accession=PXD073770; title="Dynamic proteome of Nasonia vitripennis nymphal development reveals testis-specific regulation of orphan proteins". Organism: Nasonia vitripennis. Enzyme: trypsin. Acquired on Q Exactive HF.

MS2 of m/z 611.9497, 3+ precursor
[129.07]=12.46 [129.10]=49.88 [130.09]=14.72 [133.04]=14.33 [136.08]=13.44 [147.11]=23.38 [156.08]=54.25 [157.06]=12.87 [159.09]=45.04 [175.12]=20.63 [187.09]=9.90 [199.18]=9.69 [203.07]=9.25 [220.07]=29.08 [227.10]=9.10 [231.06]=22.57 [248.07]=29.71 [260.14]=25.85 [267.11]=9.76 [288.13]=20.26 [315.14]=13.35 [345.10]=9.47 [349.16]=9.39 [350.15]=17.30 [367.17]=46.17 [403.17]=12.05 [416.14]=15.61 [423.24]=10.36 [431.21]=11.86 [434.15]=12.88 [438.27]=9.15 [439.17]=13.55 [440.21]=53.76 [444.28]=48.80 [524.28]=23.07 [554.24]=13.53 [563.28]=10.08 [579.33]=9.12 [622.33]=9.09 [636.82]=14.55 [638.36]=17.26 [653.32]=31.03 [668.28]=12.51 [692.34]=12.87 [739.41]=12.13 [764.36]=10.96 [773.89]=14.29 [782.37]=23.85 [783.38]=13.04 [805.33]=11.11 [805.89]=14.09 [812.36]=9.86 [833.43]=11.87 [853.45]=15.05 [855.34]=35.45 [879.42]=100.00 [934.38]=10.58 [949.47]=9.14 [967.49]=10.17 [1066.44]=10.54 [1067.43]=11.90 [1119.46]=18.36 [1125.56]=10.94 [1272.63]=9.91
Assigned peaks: 147.11: y1+ +K | 444.28: y4+ +PTV | 638.36: y6+ +GH | 739.41: y7+ +T | 853.45: y8+ +N | 967.49: y9+ +N | 1125.56: y11+ +GT | 563.28: y11++ | 1272.63: y12+ +F | 636.82: y12++ | 248.07: b2+ +C(cam)S | 434.15: b3+ +W | 129.10: y1-H2O+ | 130.09: y1-NH3+ | 692.34: y13-NH3++ | 416.14: b3-H2O+ | 133.04: a1+ | 220.07: a2+ | 159.09: W immonium
Match: C(cam)SWQFGTNNTGHPTVK
Chance of being right: 0.99
Modified residues: carbamidomethylation on C1; Bonds covered: 10 of 15; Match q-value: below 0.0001; Source protein: Uncharacterized protein (100115439, A0A7M7M7Q0); Location: 408-423; Protein's organism: Nasonia vitripennis; Measured neutral mass: 1832.827 Da
Another precursor seems to contribute: DDNPEETFTR/2 at m/z 612.26, with 175.12: y1+ | 231.06: b2+ | 345.10: b3+ | 423.24: y3+ | 524.28: y4+ | 653.32: y5+ | 782.37: y6+ | 879.42: y7+